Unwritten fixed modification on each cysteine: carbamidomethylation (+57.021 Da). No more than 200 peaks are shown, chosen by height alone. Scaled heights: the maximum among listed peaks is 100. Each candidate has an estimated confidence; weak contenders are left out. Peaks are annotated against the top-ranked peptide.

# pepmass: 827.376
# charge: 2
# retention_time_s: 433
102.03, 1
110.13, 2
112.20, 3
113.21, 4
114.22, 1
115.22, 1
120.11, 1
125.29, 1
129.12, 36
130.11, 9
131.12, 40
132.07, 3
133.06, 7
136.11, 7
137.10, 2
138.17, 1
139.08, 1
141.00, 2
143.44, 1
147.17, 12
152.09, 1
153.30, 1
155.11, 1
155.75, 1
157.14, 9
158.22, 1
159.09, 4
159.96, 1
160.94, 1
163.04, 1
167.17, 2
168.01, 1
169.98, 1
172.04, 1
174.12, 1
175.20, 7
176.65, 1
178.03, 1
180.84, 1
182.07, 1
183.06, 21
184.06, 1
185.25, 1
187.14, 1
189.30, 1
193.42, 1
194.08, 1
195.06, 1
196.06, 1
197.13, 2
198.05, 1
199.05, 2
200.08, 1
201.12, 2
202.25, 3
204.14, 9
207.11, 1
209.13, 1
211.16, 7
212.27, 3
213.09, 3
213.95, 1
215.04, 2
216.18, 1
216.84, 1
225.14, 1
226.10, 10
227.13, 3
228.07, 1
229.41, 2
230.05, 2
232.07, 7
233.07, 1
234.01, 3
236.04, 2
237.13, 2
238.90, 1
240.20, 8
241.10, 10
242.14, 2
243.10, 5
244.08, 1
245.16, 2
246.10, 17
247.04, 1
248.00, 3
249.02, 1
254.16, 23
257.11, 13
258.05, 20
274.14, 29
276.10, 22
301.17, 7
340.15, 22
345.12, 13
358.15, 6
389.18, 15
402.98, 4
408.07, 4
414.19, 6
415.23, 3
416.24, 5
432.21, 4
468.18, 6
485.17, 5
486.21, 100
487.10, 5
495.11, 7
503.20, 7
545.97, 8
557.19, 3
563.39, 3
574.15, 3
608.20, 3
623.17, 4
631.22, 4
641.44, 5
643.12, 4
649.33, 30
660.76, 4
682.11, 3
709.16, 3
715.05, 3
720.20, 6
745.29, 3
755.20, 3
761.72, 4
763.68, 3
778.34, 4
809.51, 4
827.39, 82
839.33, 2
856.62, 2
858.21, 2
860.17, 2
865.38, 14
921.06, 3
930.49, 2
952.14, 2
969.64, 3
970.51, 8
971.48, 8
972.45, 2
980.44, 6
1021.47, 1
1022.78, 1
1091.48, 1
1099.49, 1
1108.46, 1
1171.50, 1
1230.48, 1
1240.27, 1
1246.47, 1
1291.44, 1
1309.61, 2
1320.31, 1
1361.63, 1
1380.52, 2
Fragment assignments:
129.12 y1-H2O+
136.11 immonium Y
147.17 y1+
246.10 a2+
258.05 y2-H2O+
274.14 b2+
276.10 y2+
345.12 b3+
389.18 y3+
414.19 b4-H2O+
432.21 b4+
468.18 y4-H2O+
486.21 y4+
487.10 y4+ M+1
631.22 y5-H2O+
649.33 y5+
778.34 y6+
865.38 y7+
980.44 y8+
Rank 1: LCASNQDSEYPLEK, probability 99%
Modifications: only the fixed ones; Chemical formula: C69H108N18O27S; Monoisotopic mass: 1652.7352 Da; Intensity explained: 39%; Bond coverage: 11 of 13; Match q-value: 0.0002; Residues the ladder does not order: L1-C2, N5-Q6

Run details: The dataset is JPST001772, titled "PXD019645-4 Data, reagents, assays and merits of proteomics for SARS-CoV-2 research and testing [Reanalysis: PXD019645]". Peptides were produced with trypsin as the protease. What were the spectra measured on? Orbitrap Fusion Lumos. Fragment masses are of low resolution, good to about 0.5 m/z.